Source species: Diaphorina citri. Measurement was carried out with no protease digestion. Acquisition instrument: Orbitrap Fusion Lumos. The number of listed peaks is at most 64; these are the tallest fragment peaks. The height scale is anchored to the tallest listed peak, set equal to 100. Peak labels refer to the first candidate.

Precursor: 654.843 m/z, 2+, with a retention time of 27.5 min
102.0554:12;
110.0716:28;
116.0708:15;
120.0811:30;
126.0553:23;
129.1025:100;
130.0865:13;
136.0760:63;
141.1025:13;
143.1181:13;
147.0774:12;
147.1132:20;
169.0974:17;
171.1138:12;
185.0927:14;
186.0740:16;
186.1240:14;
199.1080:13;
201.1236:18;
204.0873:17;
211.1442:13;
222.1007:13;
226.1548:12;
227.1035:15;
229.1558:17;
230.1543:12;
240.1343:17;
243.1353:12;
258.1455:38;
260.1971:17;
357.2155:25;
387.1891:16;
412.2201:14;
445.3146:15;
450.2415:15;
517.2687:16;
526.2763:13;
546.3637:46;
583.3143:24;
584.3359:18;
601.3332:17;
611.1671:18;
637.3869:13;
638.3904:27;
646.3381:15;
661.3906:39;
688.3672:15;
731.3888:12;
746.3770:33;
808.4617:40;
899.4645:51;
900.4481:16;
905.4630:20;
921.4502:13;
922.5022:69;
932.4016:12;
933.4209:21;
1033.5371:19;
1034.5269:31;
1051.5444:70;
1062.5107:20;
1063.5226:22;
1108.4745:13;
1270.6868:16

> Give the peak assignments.
147.1132 = y1 +K, 260.1971 = y2 +L, 445.3146 = y4 +GK, 546.3637 = y5 +T, 661.3906 = y6 +D, 808.4617 = y7 +F, 922.5022 = y8 +N, 1051.5444 = y9 +E, 526.2763 = y9^2, 258.1455 = b3 +SGI, 387.1891 = b4 +E, 129.1025 = y1-H2O, 130.0865 = y1-NH3, 1033.5371 = y9-H2O, 1034.5269 = y9-NH3, 517.2687 = y9-H2O^2, 240.1343 = b3-H2O, 646.3381 = parent-NH3^2, 102.0554 = imm. E, 120.0811 = imm. F

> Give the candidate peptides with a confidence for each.
SGIENFDTGKLK [very high, 99%]

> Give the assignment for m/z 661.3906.
The ion observed at m/z 661.3906 is y6. It represents the last 6 residues (DTGKLK), charge 1+.

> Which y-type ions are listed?
y1, y2, y4, y5, y6, y7, y8 and y9.